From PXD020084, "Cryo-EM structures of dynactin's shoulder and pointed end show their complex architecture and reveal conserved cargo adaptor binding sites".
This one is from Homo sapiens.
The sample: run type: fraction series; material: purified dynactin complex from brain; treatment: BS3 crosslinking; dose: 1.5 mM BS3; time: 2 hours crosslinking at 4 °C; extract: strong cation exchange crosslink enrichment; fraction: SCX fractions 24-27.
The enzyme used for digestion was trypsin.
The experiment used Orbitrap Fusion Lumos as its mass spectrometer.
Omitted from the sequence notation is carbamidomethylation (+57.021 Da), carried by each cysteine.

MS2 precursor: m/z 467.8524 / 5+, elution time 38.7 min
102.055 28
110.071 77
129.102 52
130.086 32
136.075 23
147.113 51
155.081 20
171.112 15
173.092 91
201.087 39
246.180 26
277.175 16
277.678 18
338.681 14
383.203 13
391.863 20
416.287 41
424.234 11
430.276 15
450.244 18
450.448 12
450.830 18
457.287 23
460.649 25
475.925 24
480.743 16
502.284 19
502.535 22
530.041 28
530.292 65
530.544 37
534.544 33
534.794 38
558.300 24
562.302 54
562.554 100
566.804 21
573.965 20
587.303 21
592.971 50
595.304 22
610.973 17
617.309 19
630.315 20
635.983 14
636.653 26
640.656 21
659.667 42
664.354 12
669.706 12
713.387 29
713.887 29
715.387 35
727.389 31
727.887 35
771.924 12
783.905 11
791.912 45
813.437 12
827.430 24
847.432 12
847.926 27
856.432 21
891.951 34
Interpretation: AEEHRGLLSIRYPMEHGIVK (almost certain)
Modifications: none
Mass error: -0.4 ppm
Explained intensity: 40%
Bond coverage: 11 of 19
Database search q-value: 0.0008
Organism: Homo sapiens
Neutral mass: 2334.226 Da
Order not shown by the fragments: A1-E2, E3-L7, S9-Y12
Annotated peaks: 147.113 is y1, 246.180 is y2, 416.287 is y4, 277.175 is y5²⁺, 813.437 is y7, 715.387 is y12²⁺, 771.924 is y13²⁺, 201.087 is b2, 713.387 is b12²⁺, 475.925 is b12³⁺, 827.430 is b14²⁺, 891.951 is b15²⁺, 640.656 is b16³⁺, 659.667 is b17³⁺, 129.102 is y1-H2O, 130.086 is y1-NH3, 173.092 is a2, 102.055 is imm. E, 110.071 is imm. H, 136.075 is imm. Y, 713.887 is b12²⁺ M+1